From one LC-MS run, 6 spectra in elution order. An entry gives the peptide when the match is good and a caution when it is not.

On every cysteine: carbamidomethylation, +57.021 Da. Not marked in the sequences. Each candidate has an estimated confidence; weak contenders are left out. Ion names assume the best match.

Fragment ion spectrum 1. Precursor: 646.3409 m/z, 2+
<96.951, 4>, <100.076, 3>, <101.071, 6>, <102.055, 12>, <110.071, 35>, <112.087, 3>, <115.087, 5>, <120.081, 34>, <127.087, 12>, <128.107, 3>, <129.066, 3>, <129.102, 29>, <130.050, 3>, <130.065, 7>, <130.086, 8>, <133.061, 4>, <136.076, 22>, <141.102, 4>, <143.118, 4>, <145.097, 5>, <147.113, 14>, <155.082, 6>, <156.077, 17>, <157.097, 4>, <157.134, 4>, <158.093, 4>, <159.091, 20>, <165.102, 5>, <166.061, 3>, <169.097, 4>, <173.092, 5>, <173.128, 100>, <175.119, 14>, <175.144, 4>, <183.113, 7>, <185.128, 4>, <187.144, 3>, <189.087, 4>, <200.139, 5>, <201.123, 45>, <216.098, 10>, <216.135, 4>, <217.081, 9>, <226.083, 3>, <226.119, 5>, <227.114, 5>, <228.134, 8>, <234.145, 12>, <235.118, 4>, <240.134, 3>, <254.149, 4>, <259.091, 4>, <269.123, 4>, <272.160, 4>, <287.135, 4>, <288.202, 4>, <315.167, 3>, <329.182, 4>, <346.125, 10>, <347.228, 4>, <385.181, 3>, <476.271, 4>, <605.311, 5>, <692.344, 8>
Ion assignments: {"102.055": "immonium E", "129.102": "y1-H2O", "130.086": "y1-NH3", "147.113": "y1", "173.128": "a2", "183.113": "b2-H2O", "201.123": "b2", "216.135": "y2-H2O", "234.145": "y2", "254.149": "b3-H2O", "269.123": "internal ATN-H2O", "272.160": "b3", "287.135": "internal ATN", "315.167": "internal NLS", "329.182": "internal TNL", "346.125": "internal SEE", "347.228": "y3", "476.271": "y4", "605.311": "y5", "692.344": "y6"}
Hits:
1) SLATNLSEELSK: 0.99
Precursor error: +0.4 ppm
Share of listed intensity explained: 47%
Backbone bonds with an ion: 8 of 11
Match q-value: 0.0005

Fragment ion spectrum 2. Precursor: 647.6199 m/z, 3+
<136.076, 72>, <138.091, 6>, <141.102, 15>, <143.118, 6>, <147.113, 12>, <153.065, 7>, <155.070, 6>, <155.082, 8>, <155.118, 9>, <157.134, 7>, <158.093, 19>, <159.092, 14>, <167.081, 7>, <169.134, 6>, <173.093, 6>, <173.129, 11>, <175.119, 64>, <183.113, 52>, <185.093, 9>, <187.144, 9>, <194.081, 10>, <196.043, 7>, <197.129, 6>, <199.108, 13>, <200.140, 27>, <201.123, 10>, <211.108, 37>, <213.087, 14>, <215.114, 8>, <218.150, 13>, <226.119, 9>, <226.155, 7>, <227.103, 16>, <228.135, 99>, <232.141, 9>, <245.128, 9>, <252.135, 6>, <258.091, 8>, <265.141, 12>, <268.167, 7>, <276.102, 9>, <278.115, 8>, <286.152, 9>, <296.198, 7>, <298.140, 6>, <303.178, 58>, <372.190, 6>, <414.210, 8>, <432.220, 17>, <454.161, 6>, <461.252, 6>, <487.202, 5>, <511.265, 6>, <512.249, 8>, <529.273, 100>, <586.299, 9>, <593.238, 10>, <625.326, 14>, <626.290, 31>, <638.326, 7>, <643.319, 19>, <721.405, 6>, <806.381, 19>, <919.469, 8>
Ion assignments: nothing assigned
Hits: not identified

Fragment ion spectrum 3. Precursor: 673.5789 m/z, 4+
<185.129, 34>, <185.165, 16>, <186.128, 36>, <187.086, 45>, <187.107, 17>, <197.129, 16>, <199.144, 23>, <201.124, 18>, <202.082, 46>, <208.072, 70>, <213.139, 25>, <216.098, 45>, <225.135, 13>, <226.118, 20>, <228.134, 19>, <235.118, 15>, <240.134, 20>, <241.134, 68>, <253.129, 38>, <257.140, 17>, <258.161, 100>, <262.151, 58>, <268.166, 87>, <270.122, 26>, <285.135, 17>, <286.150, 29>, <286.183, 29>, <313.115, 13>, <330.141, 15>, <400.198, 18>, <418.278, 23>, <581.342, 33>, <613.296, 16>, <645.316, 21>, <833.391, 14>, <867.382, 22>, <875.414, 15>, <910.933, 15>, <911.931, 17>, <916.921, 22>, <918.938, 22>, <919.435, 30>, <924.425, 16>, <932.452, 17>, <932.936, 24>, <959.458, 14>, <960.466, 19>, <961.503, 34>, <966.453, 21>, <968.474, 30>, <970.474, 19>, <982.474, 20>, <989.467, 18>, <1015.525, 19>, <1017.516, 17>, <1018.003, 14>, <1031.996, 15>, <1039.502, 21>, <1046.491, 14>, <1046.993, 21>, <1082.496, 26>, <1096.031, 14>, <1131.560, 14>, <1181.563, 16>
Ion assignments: nothing assigned
Hits: unassigned

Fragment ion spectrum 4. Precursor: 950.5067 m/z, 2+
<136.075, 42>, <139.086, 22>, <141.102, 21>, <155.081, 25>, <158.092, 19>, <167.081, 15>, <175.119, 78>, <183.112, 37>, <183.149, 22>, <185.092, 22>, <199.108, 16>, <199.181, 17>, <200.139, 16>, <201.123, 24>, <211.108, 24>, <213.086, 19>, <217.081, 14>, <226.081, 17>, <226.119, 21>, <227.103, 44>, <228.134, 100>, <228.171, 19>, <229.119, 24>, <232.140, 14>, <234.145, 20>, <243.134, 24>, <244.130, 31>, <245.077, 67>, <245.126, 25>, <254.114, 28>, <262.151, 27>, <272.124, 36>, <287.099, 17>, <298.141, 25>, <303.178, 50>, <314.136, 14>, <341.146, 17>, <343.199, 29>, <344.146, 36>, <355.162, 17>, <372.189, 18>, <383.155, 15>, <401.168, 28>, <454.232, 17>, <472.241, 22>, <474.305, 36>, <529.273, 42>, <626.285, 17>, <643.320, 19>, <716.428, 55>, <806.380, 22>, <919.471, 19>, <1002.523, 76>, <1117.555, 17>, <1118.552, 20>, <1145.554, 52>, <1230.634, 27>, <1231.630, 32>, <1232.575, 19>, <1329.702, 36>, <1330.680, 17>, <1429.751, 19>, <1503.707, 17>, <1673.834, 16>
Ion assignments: {"158.092": "y1-NH3", "175.119": "y1", "228.171": "b2", "245.126": "y2-NH3", "262.151": "y2", "287.099": "internal DGN", "343.199": "b3", "344.146": "internal DEV", "454.232": "b4-H2O", "472.241": "b4", "474.305": "y4", "716.428": "y6", "1002.523": "y9", "1117.555": "y10", "1118.552": "y10 isotope", "1230.634": "y11", "1231.630": "y11 isotope", "1329.702": "y12"}
Hits:
1) VKDEVVLDGNDIELVSR: 0.99
Precursor error: +2.1 ppm
Share of listed intensity explained: 33%
Backbone bonds with an ion: 11 of 16
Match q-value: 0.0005

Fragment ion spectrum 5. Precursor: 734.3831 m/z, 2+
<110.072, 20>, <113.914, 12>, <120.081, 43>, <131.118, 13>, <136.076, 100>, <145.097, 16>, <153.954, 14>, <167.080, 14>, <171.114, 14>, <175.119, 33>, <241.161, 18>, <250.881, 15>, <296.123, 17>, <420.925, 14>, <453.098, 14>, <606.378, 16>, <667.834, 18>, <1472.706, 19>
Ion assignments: nothing assigned
Hits: unidentified

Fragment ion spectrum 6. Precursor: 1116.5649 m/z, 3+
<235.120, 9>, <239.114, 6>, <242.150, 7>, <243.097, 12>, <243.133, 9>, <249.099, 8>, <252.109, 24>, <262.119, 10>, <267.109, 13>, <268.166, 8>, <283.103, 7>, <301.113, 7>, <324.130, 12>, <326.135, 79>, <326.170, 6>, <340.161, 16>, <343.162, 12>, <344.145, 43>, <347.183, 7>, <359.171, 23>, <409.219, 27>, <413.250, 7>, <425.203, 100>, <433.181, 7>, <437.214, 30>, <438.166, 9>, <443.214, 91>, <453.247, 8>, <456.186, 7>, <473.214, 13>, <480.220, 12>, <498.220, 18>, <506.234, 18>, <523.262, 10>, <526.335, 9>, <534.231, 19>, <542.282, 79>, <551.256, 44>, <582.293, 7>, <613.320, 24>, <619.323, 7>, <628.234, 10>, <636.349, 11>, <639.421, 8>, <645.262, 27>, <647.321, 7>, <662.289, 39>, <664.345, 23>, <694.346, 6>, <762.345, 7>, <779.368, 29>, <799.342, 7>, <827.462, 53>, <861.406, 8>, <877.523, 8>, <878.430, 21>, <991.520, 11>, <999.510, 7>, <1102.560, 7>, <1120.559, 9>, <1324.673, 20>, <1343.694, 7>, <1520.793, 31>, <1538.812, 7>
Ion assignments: nothing assigned
Hits: unknown

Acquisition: Enzymatic digestion was performed using trypsin. Fragmentation type: HCD.